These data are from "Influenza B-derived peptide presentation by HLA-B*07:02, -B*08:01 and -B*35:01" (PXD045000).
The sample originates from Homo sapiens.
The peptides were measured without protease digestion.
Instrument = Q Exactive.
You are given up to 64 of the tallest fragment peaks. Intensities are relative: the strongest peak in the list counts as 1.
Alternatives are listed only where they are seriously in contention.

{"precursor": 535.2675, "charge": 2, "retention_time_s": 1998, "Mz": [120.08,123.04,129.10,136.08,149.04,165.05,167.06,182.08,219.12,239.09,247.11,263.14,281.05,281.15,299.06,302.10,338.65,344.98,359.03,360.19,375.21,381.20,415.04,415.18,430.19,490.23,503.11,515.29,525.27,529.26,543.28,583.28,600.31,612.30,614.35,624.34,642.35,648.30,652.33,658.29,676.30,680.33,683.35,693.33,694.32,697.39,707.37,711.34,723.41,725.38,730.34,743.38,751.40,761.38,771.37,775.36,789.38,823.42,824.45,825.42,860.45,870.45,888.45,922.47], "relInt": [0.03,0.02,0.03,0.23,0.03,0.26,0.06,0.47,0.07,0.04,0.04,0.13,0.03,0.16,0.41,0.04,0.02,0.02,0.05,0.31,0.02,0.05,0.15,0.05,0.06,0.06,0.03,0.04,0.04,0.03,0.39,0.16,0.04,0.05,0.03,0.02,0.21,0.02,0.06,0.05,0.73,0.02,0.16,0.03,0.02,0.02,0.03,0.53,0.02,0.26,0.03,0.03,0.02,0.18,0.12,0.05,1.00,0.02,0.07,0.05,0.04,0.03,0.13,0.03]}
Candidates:
  M[Oxidation]VKDGEIVY - near certain
Modifications: oxidation on M1
Mass error: +4.0 ppm
Explained intensity: 52%
Protein's organism: Homo sapiens
Observed mass: 1068.520 Da
Order not shown by the fragments: M1-V2, G5-E6
Annotation:
mz,ion
789.38,b7
676.30,b6
182.08,y1
725.38,b7-CH4SO
136.08,Imm-Y
761.38,a7
281.15,y2
888.45,b8
263.14,y2-H2O
771.37,b7-H2O
219.12,a2
824.45,b8-CH4SO
430.19,internal-KDGE
490.23,b4
415.18,internal-DGEI
612.30,b6-CH4SO
658.29,b6-H2O
247.11,b2
860.45,a8
302.10,internal-DGE
823.42,y7
338.65,b6++
648.30,a6
375.21,b3